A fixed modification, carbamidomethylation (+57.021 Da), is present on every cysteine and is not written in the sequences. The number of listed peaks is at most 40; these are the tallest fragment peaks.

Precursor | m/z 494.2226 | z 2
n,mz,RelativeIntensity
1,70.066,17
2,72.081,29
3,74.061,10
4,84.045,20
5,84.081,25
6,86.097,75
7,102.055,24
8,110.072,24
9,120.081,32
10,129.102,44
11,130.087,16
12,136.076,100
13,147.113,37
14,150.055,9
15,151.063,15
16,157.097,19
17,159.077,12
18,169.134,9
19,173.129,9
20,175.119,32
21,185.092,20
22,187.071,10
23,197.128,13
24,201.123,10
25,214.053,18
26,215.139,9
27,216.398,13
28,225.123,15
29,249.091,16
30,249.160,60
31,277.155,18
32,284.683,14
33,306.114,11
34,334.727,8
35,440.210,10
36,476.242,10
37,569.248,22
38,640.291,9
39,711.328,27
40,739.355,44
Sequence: TM(ox)GLSCFR - 99%
Modifications: oxidation on M2; Chemical formula: C40H66N12O13S2; Monoisotopic mass: 986.4314 Da; Explained intensity: 29%; Backbone bonds with an ion: 4 of 7; Protein's organism: Mus musculus; Measured neutral mass: 986.431 Da; Order not fixed by the main ion series: T1-M2, S5-F7
Fragment ions: 74.061 a1, 86.097 immonium L/I, 120.081 immonium F, 175.119 y1, 185.092 b2-CH4SO, 249.091 b2, 306.114 b3, 569.248 y4, 739.355 y6

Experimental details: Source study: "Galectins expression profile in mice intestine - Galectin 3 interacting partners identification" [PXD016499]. Sample from Mus musculus. Protease for the digest: trypsin. Precursors were fragmented using HCD.